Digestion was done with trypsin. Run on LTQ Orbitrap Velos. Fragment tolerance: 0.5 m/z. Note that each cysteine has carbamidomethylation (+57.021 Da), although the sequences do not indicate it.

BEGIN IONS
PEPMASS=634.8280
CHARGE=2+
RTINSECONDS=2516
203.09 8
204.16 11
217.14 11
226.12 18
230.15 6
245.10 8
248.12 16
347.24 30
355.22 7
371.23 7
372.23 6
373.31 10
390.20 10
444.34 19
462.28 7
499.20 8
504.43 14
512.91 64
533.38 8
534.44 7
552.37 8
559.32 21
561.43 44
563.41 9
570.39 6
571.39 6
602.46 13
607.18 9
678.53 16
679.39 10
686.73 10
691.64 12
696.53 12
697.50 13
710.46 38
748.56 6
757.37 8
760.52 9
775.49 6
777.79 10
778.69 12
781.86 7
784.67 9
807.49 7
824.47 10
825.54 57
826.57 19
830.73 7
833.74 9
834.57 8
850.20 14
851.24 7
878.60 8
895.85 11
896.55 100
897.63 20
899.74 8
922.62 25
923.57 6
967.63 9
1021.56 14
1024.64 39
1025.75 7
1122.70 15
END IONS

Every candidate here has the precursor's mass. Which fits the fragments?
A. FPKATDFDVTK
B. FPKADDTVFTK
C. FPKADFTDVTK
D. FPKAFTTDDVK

The answer is C. b and y ion matches: 15 for A, 15 for B, 19 for C and 10 for D.

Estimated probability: 99%
Ions assigned:
- y8+, 896.55
- y9++, 512.91
- y7+, 825.54
- y10++, 561.43
- y9+, 1024.64
- y6+, 710.46
- y3+, 347.24
- b8+, 922.62
- b5+, 559.32
- y8+ 13C, 897.63
- y7+ 13C, 826.57
- b4+, 444.34
- y2+, 248.12
- b10+, 1122.70
- b9+, 1021.56
- a2+, 217.14
- b3+, 373.31
- y5+, 563.41
- b2+, 245.10
- y8-H2O+, 878.60
- y9+ 13C, 1025.75
- y4+, 462.28
- b3-H2O+, 355.22
- b8+ 13C, 923.57
- y2-H2O+, 230.15